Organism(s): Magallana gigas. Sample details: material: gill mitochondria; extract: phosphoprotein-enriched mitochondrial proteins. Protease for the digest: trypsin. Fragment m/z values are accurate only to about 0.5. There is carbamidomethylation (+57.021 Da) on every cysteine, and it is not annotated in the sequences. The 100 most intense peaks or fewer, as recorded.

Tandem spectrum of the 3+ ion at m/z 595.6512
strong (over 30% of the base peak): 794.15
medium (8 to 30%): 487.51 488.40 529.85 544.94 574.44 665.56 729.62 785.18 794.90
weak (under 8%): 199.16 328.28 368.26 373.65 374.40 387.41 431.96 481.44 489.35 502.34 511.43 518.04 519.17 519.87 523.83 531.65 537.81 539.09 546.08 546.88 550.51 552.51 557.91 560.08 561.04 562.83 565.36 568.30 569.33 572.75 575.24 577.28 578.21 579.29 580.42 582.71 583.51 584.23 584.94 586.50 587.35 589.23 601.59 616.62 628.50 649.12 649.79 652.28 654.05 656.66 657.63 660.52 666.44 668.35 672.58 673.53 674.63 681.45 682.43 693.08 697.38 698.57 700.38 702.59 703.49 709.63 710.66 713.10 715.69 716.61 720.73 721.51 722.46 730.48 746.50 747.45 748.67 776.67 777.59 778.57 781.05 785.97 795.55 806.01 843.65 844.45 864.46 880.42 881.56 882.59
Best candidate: VVEQQLDAEIEKLDR, 99%
PTMs: none
Molecular formula: C76H129N21O28
Calculated monoisotopic mass: 1783.9316 Da
Observed mass: 1783.932 Da
Stretches of unproven order: A8-R15
Interpreted peaks: 794.15 [y13^2+], 729.62 [y12^2+], 665.56 [y11^2+], 544.94 [y9^2+], 785.18 [y13-18^2+], 529.85 [y13^3+], 487.51 [y8^2+], 843.65 [y14^2+], 584.23 [b5], 199.16 [b2]